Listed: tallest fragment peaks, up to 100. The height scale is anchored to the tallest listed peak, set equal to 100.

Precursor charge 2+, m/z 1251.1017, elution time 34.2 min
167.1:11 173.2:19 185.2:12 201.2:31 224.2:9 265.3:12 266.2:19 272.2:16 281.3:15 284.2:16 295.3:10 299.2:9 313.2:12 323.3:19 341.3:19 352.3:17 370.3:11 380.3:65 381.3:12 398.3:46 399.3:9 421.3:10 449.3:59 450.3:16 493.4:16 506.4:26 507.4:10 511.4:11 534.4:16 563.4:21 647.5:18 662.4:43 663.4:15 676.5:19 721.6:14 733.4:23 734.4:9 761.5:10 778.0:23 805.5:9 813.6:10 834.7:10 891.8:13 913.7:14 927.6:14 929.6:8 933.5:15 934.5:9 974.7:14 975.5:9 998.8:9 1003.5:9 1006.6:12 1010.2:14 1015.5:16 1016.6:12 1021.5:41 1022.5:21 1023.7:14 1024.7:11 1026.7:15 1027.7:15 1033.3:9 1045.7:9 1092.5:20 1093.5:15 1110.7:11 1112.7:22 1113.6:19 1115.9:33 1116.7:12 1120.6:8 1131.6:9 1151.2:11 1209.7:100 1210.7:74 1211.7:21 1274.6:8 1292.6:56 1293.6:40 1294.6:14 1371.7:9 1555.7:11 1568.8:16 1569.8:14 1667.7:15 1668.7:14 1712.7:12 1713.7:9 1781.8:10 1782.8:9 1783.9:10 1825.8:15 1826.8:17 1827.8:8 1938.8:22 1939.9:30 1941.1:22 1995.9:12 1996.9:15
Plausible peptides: {"TVAPSTC[+58.0055]SKPTC[+58.0055]PPPELLGGPSVF": "confident, 99%"}
Calculated mass: 2500.1866 Da | Mass error: +0.9 ppm | Explained intensity: 47% | Cleavages seen: 15 of 23 | Measured neutral mass: 2500.189 Da | Termini: one end was not made by the enzyme | Order not fixed by the main ion series: T1-V2, P4-S8, P10-T11, P15-E16, V23-F24
Peak annotations:
m/z 173.2: a2
m/z 201.2: b2
m/z 265.3: y2
m/z 272.2: b3
m/z 341.3: a4
m/z 352.3: y3
m/z 449.3: y4
m/z 450.3: y4 iso1
m/z 506.4: y5
m/z 507.4: y5 iso1
m/z 563.4: y6
m/z 676.5: y7
m/z 805.5: b8
m/z 913.7: b17^2+
m/z 933.5: b9
m/z 934.5: b9 iso1
m/z 1015.5: y10
m/z 1016.6: y10 iso1
m/z 1112.7: y11
m/z 1115.9: y21^2+
m/z 1131.6: b11
m/z 1151.2: y22^2+
m/z 1209.7: y12
m/z 1210.7: y12 iso1
m/z 1274.6: b12-H2O
m/z 1292.6: b12
m/z 1293.6: b12 iso1
m/z 1371.7: b13-H2O
m/z 1568.8: y15
m/z 1569.8: y15 iso1
m/z 1712.7: b16
m/z 1713.7: b16 iso1
m/z 1825.8: b17
m/z 1826.8: b17 iso1
m/z 1938.8: b18
m/z 1939.9: b18 iso1
m/z 1995.9: b19
m/z 1996.9: b19 iso1

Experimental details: Protein cleavage by trypsin. Acquisition details: instrument Orbitrap Fusion Lumos, fragmentation HCD. Fragment tolerance: 0.5 m/z.